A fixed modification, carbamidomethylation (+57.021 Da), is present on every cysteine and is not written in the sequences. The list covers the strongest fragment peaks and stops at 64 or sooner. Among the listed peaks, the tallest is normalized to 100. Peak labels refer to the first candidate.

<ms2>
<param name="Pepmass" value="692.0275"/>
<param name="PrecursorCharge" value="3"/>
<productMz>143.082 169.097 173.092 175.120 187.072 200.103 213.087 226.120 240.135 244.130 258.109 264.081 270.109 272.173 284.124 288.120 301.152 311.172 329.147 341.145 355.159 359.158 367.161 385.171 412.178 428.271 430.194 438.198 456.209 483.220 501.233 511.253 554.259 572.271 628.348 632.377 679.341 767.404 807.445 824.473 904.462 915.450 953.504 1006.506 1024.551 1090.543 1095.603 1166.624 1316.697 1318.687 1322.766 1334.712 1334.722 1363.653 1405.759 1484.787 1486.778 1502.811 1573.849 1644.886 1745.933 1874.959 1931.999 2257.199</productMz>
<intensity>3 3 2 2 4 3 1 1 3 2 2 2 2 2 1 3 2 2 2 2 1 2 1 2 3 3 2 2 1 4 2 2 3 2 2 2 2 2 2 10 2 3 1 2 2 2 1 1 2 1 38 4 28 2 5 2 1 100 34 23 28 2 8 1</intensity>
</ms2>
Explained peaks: {"175.120": "y1", "272.173": "y2", "428.271": "y3", "628.348": "y5", "824.473": "y7", "1024.551": "y9", "1095.603": "y10", "1166.624": "y11", "1334.722": "y13", "1405.759": "y14", "1502.811": "y15", "1573.849": "y16", "1644.886": "y17", "1745.933": "y18", "1874.959": "y19", "1931.999": "y20", "143.082": "b2", "200.103": "b3", "329.147": "b4", "430.194": "b5", "501.233": "b6", "572.271": "b7", "807.445": "y7-NH3", "1316.697": "y13-H2O", "1484.787": "y15-H2O", "412.178": "b5-H2O", "483.220": "b6-H2O", "554.259": "b7-H2O", "301.152": "a4", "169.097": "internal AP", "173.092": "internal TA", "187.072": "internal GE", "226.120": "internal TAA-H2O", "240.135": "internal AAP", "244.130": "internal TAA", "258.109": "internal AGE", "270.109": "internal GET-H2O", "288.120": "internal GET", "311.172": "internal AAPA", "359.158": "internal AGET", "511.253": "internal PAAAAE"}
Call: AAGETAAPAPAAAAEPVAERPR - 99%
PTMs: none; Intensity explained: 80%; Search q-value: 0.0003; Protein match: Eukaryotic translation initiation factor 3 subunit A (TIF32, A0A8S8ZVP5); Residues: 937-958; Species: Sordaria macrospora; Neutral mass: 2073.061 Da

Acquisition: The sample material stems from Sordaria macrospora. The enzyme used for digestion was trypsin. Acquired on Q Exactive HF. Where isotope peaks gave a fragment's charge, it was converted to its singly charged m/z.